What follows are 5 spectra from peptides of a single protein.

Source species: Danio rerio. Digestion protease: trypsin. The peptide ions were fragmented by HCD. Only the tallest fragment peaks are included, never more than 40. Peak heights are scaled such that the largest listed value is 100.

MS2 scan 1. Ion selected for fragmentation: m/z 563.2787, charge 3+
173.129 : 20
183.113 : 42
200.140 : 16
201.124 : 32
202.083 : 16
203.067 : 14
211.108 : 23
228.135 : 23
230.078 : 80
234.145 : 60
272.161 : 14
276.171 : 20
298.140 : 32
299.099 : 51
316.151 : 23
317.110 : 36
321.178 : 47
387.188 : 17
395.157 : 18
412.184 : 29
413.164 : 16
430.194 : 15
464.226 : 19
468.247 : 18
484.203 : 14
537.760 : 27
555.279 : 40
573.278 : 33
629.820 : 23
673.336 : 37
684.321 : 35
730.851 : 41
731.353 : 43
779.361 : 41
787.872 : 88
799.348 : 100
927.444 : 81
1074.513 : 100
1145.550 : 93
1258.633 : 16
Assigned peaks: y7 (799.35), y9 (1074.51), y10 (1145.55), y14++ (787.87), y8 (927.44), ND internal (230.08), y2 (234.15), NDS-H2O internal (299.10), y3 (321.18), y13++ M+1 (731.35), SL-H2O internal (183.11), y14-NH3++ (779.36), y13++ (730.85), y5 (555.28), y12++ (673.34), NDS internal (317.11), y6 (684.32), y10++ (573.28), SL internal (201.12), DSL-H2O internal (298.14), b4-H2O (412.18), y9++ (537.76), y11++ (629.82), DSL internal (316.15), b2-NH3 (211.11), b2 (228.14), SL-CO internal (173.13), FK internal (276.17), y8++ (464.23), y4 (468.25), DSLA internal (387.19), y11 (1258.63), ND-CO internal (202.08), a2 (200.14), b4-NH3 (413.16), b4 (430.19), DS internal (203.07), SLA internal (272.16)
Proposed sequence: INDSLAFKDESFSSK
Certainty: 0.99

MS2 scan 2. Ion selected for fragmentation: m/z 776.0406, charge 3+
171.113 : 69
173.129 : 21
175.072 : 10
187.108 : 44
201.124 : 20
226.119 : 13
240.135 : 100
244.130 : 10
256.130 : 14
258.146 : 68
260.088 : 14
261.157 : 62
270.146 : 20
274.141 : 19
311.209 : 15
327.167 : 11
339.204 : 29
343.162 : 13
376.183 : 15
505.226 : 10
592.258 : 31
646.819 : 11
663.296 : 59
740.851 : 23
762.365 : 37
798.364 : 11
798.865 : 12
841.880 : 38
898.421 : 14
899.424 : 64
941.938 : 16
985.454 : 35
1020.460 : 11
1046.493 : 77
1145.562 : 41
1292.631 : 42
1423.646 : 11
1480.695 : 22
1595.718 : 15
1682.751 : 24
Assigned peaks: b3-H2O (240.14), y9 (1046.49), b2 (171.11), b3 (258.15), y8 (899.42), y2 (261.16), y6 (663.30), SV internal (187.11), y11 (1292.63), y10 (1145.56), y15++ (841.88), y7 (762.37), y18++ (985.45), y5 (592.26), b4-H2O (339.20), y15 (1682.75), y13++ (740.85), y13 (1480.70), IS-CO internal (173.13), IS internal (201.12), SVS internal (274.14), y17++ (941.94), y14 (1595.72), y3 (376.18), SDG internal (260.09), SVS-H2O internal (256.13), y16++ (898.42), y14++ M+1 (798.87), y11++ (646.82), y14++ (798.36), SS internal (175.07), y2-NH3 (244.13), y4 (505.23)
Proposed sequence: GISVSSLSDGMFVFHVASEDNK
Certainty: 0.99

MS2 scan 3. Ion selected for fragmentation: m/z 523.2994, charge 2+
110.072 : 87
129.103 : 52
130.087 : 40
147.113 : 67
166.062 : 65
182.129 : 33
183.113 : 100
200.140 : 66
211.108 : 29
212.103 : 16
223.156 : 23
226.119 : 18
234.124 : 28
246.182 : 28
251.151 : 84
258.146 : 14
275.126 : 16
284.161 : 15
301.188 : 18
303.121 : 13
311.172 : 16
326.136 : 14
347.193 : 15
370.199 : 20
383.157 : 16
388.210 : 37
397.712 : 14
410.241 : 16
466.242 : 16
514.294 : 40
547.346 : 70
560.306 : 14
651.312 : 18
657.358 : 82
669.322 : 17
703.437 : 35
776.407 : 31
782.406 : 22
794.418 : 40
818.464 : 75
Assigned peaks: y8 (818.46), y5 (547.35), y1 (147.11), a2 (200.14), y1-H2O (129.10), prec-H2O++ (514.29), y1-NH3 (130.09), y7 (703.44), b2-NH3 (211.11), y2 (246.18), b8-H2O (782.41), b7-H2O (669.32), b4-NH3 (383.16), b3-NH3 (326.14)
Proposed sequence: QVDGVSTLVK
Certainty: 0.99

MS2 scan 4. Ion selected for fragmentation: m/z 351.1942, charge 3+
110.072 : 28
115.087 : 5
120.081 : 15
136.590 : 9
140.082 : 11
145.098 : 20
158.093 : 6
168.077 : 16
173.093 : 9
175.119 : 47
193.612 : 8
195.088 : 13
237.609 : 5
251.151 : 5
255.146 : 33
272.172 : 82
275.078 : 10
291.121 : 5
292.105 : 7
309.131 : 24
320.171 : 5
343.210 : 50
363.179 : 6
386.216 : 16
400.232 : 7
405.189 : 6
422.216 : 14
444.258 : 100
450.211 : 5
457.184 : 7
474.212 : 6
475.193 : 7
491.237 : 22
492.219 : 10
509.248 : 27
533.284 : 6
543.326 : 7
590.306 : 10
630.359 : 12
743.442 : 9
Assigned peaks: y4 (444.26), y2 (272.17), y3 (343.21), y1 (175.12), y2-NH3 (255.15), imm. H (110.07), b5 (509.25), b3 (309.13), b5-H2O (491.24), TA-CO internal (145.10), b4 (422.22), GH internal (195.09), y6 (630.36), b5-NH3 (492.22), b6-H2O (590.31), y7 (743.44), y2++ (136.59), TA internal (173.09), b3-NH3 (292.11), y5 (543.33), y1-NH3 (158.09), b4-NH3 (405.19), HL internal (251.15), b3-H2O (291.12)
Proposed sequence: NGHLSVTAPR
Certainty: 0.99

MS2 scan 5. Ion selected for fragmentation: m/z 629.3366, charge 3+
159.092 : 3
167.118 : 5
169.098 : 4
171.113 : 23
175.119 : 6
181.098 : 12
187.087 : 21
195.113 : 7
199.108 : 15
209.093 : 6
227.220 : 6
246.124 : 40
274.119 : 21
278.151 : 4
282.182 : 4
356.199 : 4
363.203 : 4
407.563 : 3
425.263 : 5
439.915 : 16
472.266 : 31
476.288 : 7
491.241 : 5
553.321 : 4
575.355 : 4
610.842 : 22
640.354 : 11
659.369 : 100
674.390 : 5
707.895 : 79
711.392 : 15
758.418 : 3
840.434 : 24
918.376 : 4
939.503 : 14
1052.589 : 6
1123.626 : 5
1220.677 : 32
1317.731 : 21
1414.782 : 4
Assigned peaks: y12++ (659.37), y13++ (707.90), a2 (246.12), y11 (1220.68), y7 (840.43), PT-CO internal (171.11), y11++ (610.84), y12 (1317.73), b2 (274.12), y6 (711.39), PT internal (199.11), y8 (939.50), PT-H2O internal (181.10), y5 (640.35), PPPAL internal (476.29), PP internal (195.11), y9 (1052.59), y1 (175.12), y3 (425.26), y10 (1123.63), PP-CO internal (167.12), PA internal (169.10), PPPA internal (363.20), PPPALV internal (575.36), y4 (553.32), PAL internal (282.18), y6++ (356.20), y13 (1414.78), imm. W (159.09), y14++ (758.42)
Proposed sequence: SWPTPPPALVEASQHLR
Certainty: 0.99

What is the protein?
Unconventional myosin-Ic (myo1cb, A0A286Y9H2).

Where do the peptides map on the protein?
INDSLAFKDESFSSK (404-418), QVDGVSTLVK (696-705), SWPTPPPALVEASQHLR (838-854), GISVSSLSDGMFVFHVASEDNK (972-993), NGHLSVTAPR (1056-1065).

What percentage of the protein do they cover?
74 of 1069 residues covered (7%).